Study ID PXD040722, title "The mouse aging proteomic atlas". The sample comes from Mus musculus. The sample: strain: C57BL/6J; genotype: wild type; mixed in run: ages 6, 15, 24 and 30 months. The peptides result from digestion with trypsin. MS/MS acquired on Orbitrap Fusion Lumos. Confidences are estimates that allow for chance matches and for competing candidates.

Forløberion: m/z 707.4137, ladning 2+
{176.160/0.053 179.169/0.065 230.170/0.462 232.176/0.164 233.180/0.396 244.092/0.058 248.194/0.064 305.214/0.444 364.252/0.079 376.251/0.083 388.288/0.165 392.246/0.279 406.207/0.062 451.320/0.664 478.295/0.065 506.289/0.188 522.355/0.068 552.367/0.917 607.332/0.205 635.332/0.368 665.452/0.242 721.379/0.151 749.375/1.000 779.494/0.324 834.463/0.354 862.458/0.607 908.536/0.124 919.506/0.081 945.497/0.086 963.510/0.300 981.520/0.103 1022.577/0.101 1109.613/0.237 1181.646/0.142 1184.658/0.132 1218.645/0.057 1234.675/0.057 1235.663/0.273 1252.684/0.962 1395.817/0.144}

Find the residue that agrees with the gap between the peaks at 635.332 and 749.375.
The step is 114.043; asparagine (N) has residue mass 114.043 and matches it.

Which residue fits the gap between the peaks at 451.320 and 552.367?
Observed 101.047, residue mass 101.048, matched to threonine (T).

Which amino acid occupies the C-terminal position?
Lysine, i.e. K.

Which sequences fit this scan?
[+304.2071]-SNENITK[+304.2071]
Chance of being right: 0.99

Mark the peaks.
244.092 = internal-NE, 305.214 = intact tag, 364.252 = a1, 392.246 = b1, 451.320 = y1, 478.295 = a2, 506.289 = b2, 552.367 = y2, 607.332 = a3, 635.332 = b3, 665.452 = y3, 721.379 = a4, 749.375 = b4, 779.494 = y4, 834.463 = a5, 862.458 = b5, 908.536 = y5, 945.497 = b6-H2O, 963.510 = b6, 1022.577 = y6

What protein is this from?
Interferon-induced very large GTPase 1 (Gvin1, Q80SU7), residues 851 to 857.

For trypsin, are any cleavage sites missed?
None present.

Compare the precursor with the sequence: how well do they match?
m/z calculated: 707.4133. Resulting error: +0.6 ppm.

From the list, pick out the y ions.
y1, y2, y3, y4, y5 and y6.